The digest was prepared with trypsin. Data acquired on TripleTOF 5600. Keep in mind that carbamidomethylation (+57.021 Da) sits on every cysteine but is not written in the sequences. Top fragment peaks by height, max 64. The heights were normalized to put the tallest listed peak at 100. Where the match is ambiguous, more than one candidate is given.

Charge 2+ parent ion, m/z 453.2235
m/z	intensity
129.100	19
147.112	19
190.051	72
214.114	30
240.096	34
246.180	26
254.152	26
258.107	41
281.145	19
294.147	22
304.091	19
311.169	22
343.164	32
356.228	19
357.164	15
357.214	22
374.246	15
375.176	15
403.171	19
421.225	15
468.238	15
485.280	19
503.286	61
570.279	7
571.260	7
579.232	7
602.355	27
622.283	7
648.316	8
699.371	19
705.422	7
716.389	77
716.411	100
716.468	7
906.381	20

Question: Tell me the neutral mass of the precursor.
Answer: From (m/z − 1.00728) × 2 we get 904.432 Da.

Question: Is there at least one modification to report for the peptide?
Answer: Yes, it carries acetylation on the N-terminus and oxidation on M1.

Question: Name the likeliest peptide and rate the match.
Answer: [+42.0106]-M[+15.9949]NVEQVK
Match probability: 99%

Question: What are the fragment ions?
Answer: 147.112: y1, 246.180: y2, 374.246: y3, 503.286: y4, 602.355: y5, 716.389: y6, 190.051: b1, 304.091: b2, 403.171: b3, 129.100: y1-H2O, 356.228: y3-H2O, 357.214: y3-NH3, 485.280: y4-H2O, 699.371: y6-NH3, 240.096: b2-CH4SO, 375.176: a3, 421.225: precursor-CH4SO²⁺, 214.114: internal NV, 258.107: internal EQ, 343.164: internal NVE

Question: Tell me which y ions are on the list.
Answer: y1, y2, y3, y4, y5 and y6.